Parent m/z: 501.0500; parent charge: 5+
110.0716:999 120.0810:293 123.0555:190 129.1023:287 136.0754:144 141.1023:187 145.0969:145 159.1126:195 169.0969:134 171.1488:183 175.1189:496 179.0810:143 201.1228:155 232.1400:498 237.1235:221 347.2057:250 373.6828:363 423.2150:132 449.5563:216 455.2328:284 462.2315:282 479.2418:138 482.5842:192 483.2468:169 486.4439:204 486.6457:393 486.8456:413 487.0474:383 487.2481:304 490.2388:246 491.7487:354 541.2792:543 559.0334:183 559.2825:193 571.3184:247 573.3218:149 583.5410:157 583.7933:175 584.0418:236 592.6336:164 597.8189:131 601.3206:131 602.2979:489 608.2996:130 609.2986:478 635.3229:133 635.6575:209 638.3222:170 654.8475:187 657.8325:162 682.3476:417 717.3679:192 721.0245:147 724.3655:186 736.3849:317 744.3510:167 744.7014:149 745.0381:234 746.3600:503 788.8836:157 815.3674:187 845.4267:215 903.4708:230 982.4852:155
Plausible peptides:
1. APTATFHDSKHNIVHVHFDATR [90%]
Mods: none
Monoisotopic mass: 2500.2360 Da
Protein's organism: Homo sapiens
Observed mass: 2500.214 Da
Residues the ladder does not order: T5-F6, D8-K10, A20-T21
Matched peaks:
110.0716  H immonium
541.2792  y9++
746.3600  y6+
175.1189  y1+
609.2986  y5+
486.8456  y21^5
487.0474  y21^5 isotope
373.6828  y6++
491.7487  y8++
487.2481  y21^5 2nd isotope
120.0810  F immonium
462.2315  y4+
347.2057  y3+
745.0381  y19+++ isotope
845.4267  y7+
482.5842  y12+++
654.8475  y11++
141.1023  a2+
638.3222  y16+++
592.6336  y15+++
982.4852  y8+
744.7014  y19+++
721.0245  y18+++
169.0969  b2+
423.2150  y7++
597.8189  y10++

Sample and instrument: Sample species: Homo sapiens. Digestion protease: trypsin. The spectra were recorded with HCD fragmentation.